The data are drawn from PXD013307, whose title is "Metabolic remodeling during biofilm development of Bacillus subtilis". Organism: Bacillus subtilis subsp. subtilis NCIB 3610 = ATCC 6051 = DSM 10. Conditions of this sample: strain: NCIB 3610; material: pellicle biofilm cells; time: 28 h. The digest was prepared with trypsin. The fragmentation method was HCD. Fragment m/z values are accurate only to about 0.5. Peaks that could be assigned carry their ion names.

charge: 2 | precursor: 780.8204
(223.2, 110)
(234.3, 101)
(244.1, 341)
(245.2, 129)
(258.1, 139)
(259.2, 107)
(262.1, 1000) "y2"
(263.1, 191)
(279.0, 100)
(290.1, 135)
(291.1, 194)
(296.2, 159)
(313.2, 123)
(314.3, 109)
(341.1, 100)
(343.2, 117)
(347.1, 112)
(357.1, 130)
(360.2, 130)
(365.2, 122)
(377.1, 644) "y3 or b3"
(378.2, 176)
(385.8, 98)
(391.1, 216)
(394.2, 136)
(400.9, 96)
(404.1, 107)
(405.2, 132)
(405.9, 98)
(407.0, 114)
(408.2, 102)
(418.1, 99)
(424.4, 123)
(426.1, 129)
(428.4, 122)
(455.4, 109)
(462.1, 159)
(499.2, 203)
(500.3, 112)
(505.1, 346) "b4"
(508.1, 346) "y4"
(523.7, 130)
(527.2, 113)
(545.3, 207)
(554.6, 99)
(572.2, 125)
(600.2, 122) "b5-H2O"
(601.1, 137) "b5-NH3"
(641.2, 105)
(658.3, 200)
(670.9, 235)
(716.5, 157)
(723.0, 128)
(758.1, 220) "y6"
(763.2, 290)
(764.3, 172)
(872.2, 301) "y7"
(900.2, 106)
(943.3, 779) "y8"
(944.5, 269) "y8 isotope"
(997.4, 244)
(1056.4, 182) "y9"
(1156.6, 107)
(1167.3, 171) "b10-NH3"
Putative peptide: NM(ox)DQIANSYMDDK
Reliability: confident
Modifications: oxidation on M2
Monoisotopic mass: 1559.6232 Da
Explained intensity: 38%
Bond coverage: 6 of 12
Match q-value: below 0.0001
From protein: Alkaline phosphatase 4 (phoA, P19406)
Species: Bacillus subtilis
Precursor neutral mass: 1559.626 Da
Order not shown by the fragments: N1-Q4, S8-Y9, M10-D11, D12-K13